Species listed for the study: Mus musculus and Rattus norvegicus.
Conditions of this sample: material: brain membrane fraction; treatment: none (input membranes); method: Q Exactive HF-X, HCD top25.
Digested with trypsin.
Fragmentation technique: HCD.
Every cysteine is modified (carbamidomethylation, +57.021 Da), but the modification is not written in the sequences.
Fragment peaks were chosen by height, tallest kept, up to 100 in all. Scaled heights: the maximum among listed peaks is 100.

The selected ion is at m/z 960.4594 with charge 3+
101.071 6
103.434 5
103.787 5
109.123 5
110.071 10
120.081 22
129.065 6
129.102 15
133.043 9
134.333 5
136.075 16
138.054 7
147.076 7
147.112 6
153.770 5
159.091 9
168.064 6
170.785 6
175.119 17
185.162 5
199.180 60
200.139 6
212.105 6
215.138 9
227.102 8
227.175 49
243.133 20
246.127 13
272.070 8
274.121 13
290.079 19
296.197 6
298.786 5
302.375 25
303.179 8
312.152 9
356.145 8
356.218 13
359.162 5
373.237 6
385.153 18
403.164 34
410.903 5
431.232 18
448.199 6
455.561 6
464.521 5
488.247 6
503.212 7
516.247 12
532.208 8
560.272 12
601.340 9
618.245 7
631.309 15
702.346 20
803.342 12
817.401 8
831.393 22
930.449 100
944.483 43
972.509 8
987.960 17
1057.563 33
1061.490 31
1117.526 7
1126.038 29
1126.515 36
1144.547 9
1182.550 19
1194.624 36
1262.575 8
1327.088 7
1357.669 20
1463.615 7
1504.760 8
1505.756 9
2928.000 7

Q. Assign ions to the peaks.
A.
- imm Q, 101.071
- imm H, 110.071
- imm F, 120.081
- imm C(cam), 133.043
- imm Y, 136.075
- y1, 175.119
- a2, 199.180
- internal LE-CO, 215.138
- internal PE, 227.102
- b2, 227.175
- internal LE, 243.133
- internal CL-CO, 246.127
- internal EC-H2O, 272.070
- internal CL, 274.121
- internal EC, 290.079
- internal PEE, 356.145
- b3, 356.218
- internal LEC-H2O, 385.153
- internal LEC, 403.164
- y4, 431.232
- internal FYH, 448.199
- a4, 488.247
- internal PEEF, 503.212
- b4, 516.247
- internal ECLE, 532.208
- y5, 560.272
- y6, 631.309
- y7, 702.346
- internal PEEFYH, 803.342
- y14^2, 817.401
- y8, 831.393
- y16^2, 930.449
- y9, 944.483
- y17^2, 987.960
- y10, 1057.563
- y18^2, 1061.490
- b9, 1117.526
- y19^2, 1126.038
- y20^2, 1182.550
- y11, 1194.624
- y21^2, 1262.575
- y22^2, 1327.088
- y12, 1357.669
- y13, 1504.760
- y13 13C, 1505.756

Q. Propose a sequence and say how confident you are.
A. LLECLEFDPEEFYHLLEAAEGQAR
Probability: 99%
Other contenders: nothing close

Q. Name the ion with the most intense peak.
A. The signal at m/z 930.449 corresponds to y16^2, namely the last 16 residues (PEEFYHLLEAAEGQAR), charge 2+.

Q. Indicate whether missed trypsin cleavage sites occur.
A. No.

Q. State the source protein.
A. Microtubule-associated serine/threonine-protein kinase 3 (Mast3, Q3U214, Mus musculus), residues 304 to 327 (shared; other genes: 1).